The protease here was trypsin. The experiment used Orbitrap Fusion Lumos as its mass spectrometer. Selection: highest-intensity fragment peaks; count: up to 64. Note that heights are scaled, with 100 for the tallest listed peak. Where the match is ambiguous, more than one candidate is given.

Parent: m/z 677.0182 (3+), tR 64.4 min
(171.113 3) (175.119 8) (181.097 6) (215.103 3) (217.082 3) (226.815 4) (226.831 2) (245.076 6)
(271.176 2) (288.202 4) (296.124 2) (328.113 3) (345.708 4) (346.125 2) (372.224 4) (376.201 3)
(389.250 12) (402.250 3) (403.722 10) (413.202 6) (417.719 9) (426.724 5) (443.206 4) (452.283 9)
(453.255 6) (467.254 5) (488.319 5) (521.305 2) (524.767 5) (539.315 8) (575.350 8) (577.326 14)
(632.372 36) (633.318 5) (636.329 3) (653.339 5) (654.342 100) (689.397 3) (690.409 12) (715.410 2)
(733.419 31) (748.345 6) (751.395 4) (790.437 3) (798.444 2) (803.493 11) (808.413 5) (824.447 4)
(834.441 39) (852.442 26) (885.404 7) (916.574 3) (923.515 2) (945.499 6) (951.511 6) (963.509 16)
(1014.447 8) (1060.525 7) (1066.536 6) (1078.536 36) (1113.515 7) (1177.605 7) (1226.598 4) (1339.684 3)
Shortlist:
1. (+304.21)-FSDPTVDETTGSVTLR	99%
Explained intensity: 64%; Backbone bonds with an ion: 14 of 15; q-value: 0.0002; Precursor neutral mass: 2028.033 Da; Order taken from the database: E8-T9
Peak labels:
m/z 175.119: y1+
m/z 215.103: int(VD)
m/z 217.082: int(DE-CO)
m/z 245.076: int(DE)
m/z 271.176: y2-NH3+
m/z 288.202: y2+
m/z 328.113: int(DET-H2O)
m/z 346.125: int(DET)
m/z 372.224: y3-NH3+
m/z 389.250: y3+
m/z 413.202: int(DPTV)
m/z 452.283: b1+
m/z 488.319: y4+
m/z 521.305: b2-H2O+
m/z 539.315: b2+
m/z 575.350: y5+
m/z 632.372: y6+
m/z 636.329: b3-H2O+
m/z 654.342: b3+
m/z 715.410: y7-H2O+
m/z 733.419: y7+
m/z 751.395: b4+
m/z 824.447: a5+
m/z 852.442: b5+
m/z 923.515: a6+
m/z 945.499: y9-H2O+
m/z 951.511: b6+
m/z 963.509: y9+
m/z 1060.525: y10-H2O+
m/z 1066.536: b7+
m/z 1078.536: y10+
m/z 1177.605: y11+
Probably mixed in: (+304.21)-GNTILLVEHDEDTIR, 3+, precursor 677.03. Ions: b3+ 577.326, y5+ 633.318, b4+ 690.409, y6+ 748.345, b5+ 803.493, y7+ 885.404, b6+ 916.574, y8+ 1014.447, y9+ 1113.515, y10+ 1226.598, y11+ 1339.684